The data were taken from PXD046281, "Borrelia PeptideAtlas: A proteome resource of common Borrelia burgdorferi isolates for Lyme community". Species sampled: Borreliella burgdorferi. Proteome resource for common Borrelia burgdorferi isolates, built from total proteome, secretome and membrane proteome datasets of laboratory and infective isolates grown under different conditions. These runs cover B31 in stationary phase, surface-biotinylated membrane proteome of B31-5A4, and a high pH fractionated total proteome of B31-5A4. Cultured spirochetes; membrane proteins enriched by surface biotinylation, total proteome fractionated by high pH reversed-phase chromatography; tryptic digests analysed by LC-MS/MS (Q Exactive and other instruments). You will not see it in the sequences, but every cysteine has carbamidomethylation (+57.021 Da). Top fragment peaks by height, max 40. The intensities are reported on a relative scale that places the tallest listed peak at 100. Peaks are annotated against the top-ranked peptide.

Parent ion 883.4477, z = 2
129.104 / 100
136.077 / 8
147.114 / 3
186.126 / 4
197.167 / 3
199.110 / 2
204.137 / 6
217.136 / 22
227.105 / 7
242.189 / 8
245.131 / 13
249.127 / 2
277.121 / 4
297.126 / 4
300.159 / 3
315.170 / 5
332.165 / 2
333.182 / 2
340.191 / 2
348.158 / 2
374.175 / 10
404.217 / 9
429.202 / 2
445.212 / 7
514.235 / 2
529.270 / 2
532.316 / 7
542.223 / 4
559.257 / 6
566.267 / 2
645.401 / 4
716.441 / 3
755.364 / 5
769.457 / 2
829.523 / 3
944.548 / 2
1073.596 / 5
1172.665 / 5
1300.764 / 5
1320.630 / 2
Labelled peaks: none
Possible identities: none found